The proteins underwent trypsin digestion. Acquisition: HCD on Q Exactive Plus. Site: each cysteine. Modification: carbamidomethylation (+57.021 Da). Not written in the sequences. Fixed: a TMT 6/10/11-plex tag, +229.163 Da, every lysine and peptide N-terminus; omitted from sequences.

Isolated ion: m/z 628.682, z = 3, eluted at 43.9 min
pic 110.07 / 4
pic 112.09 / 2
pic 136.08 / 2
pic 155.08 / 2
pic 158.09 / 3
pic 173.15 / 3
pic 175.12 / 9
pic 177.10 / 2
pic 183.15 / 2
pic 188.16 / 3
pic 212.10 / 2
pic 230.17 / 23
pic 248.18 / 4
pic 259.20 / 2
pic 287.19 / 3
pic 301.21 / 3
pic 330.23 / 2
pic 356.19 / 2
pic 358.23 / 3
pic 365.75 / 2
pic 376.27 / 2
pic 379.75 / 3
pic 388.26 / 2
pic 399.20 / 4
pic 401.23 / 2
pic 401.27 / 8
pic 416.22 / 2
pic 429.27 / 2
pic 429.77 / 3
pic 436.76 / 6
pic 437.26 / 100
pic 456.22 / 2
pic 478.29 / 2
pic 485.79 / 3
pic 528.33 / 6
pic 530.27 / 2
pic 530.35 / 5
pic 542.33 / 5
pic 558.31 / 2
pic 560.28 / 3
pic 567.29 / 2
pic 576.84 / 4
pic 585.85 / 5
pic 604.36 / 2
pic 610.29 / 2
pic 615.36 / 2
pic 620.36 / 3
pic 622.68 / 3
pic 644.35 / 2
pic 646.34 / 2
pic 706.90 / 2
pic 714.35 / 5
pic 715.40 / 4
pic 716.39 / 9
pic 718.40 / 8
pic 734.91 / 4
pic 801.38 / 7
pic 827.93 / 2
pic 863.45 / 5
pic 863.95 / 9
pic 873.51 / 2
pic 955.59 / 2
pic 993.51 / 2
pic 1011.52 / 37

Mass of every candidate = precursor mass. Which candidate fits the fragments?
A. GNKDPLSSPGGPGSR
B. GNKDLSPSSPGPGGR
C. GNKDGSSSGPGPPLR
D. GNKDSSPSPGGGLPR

Final answer: A, GNKDPLSSPGGPGSR.

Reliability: very high
Fragment ions: y1 175.12, y4 416.22, y6 530.27, y8 714.35, y9 801.38, y11 1011.52, b1 287.19, b2 401.23, b3²⁺ 379.75, b4 873.51, b4²⁺ 437.26, b5²⁺ 485.79, b6²⁺ 542.33, b7²⁺ 585.85, b11²⁺ 734.91, y1-NH3 158.09, y4-NH3 399.20, y5-NH3 456.22, y7-NH3 610.29, y11-H2O 993.51, b7-H2O²⁺ 576.84, b8-H2O²⁺ 620.36, a1 259.20, prec-H2O³⁺ 622.68, int. PG 155.08, int. PGG 212.10, imm(R-NH3) 112.09, cleaved tag 230.17